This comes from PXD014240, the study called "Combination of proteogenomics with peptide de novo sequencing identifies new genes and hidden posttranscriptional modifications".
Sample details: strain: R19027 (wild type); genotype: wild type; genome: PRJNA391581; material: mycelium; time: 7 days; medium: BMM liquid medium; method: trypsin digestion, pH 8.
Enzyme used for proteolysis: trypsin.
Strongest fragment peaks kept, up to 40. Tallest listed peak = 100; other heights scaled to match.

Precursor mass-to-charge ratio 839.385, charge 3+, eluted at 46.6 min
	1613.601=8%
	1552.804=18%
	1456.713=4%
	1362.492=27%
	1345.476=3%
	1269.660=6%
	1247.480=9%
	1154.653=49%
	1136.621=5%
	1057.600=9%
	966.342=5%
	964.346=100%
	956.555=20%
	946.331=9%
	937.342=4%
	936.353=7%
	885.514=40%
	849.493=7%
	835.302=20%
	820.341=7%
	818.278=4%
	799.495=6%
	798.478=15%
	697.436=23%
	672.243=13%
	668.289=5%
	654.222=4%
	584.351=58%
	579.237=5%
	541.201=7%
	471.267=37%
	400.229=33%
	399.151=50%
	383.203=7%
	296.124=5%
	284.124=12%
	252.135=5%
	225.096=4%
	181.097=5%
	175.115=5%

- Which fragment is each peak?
  964.346 -> b8, 584.351 -> y5, 399.151 -> PGED internal, 1154.653 -> y11, 885.514 -> y8, 471.267 -> y4, 400.229 -> y3, 1362.492 -> b12, 697.436 -> y6, 956.555 -> y9, 835.302 -> b7, 1552.804 -> y15, 798.478 -> y7, 672.243 -> b6, 284.124 -> EPG internal, 1057.600 -> y10, 946.331 -> b8-18, 1613.601 -> b15-18, 541.201 -> b5, 936.353 -> a8, 383.203 -> y3-17, 654.222 -> b6-18, 225.096 -> b2, 818.278 -> b7-17, 1345.476 -> b12-17

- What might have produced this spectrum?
  HSNSDMYEPGEDPTASTIIAPQR
Conf.: 0.99

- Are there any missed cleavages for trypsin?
  No missed cleavages.

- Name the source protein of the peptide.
  Uncharacterized protein (SMACR_04566, A0A8S9A3H8), residues 322 to 344.